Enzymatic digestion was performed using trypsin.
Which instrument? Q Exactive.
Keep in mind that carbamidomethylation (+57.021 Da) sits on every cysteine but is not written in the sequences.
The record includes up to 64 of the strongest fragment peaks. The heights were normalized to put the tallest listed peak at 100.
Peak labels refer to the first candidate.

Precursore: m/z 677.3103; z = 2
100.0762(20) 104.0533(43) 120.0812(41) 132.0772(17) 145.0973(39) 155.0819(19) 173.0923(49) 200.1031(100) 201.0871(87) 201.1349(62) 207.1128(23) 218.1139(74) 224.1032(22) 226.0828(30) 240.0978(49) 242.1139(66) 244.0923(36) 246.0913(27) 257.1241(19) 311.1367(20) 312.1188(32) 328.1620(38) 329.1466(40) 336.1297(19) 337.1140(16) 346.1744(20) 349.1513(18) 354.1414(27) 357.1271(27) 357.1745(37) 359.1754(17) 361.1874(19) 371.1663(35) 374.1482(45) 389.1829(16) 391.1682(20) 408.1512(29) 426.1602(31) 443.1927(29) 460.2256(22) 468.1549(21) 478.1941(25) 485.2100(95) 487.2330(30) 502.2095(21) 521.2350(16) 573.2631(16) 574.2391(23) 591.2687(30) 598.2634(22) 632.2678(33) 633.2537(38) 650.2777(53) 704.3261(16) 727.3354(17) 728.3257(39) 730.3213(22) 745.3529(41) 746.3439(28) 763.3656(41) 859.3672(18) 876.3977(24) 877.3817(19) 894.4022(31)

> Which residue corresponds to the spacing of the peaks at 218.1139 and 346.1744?
A difference of 128.0605 is observed; it matches glutamine (Q), residue mass 128.0586.

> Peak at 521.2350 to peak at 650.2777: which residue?
Observed difference: 129.0427. Matching residue: glutamate (E). Residue mass: 129.0426.

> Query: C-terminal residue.
A, alanine.

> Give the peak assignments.
y2 +QA at 218.11, y3 +Q at 346.17, b2 +AT at 173.09, b5 +SFN at 521.24, b6 +E at 650.28, b7 +L at 763.37, b8 +M at 894.40, y2-H2O at 200.10, y2-NH3 at 201.09, y3-H2O at 328.16, y3-NH3 at 329.15, y4-NH3 at 443.19, b2-H2O at 155.08, b3-H2O at 242.11, b4-H2O at 389.18, b6-H2O at 632.27, b6-NH3 at 633.25, b7-H2O at 745.35, b8-H2O at 876.40, b8-NH3 at 877.38, a2 at 145.10, int(NE-H2O) at 226.08, int(NE) at 244.09, int(MN) at 246.09, int(QQ) at 257.12, int(SFN) at 349.15, int(NEL) at 357.17, int(LMN) at 359.18, int(NQQ) at 371.17, int(MNQ) at 374.15, int(SFNE) at 478.19, int(LMNQ) at 487.23, int(MNQQ) at 502.21, M immonium at 104.05, F immonium at 120.08

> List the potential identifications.
ATSFNELMNQQA, probability 99%